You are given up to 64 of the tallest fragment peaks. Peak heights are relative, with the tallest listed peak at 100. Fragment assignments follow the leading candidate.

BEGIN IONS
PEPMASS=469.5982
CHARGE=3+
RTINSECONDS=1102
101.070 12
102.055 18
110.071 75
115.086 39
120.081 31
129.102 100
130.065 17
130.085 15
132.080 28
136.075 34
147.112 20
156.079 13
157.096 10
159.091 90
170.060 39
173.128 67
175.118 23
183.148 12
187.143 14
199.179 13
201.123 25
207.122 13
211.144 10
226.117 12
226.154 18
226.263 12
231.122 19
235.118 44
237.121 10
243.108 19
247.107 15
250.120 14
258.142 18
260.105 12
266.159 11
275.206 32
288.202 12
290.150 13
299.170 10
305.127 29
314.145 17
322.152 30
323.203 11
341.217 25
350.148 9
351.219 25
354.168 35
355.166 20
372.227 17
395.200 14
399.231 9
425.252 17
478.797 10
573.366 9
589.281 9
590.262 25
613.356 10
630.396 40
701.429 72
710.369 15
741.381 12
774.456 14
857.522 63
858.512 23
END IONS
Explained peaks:
- y1-H2O, 129.10
- y1-NH3, 130.09
- imm Y, 136.08
- y1, 147.11
- imm W, 159.09
- AGN internal, 243.11
- TVG internal, 258.14
- y2, 275.21
- NAI internal, 299.17
- AGNA internal, 314.15
- a2, 322.15
- b2, 350.15
- y7^2, 351.22
- y10^2, 478.80
- y5, 573.37
- b5-H2O, 589.28
- y6-NH3, 613.36
- y6, 630.40
- y7, 701.43
- y9, 857.52
First choice: WYTVGVAGNAIKK (near certain, 99%)
Explained intensity: 41% | Backbone bonds with an ion: 8 of 12 | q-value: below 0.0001 | Residues the ladder does not order: W1-Y2, G5-V6, N9-I11

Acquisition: Digest: trypsin. Note that the instrument was Orbitrap Exploris 480.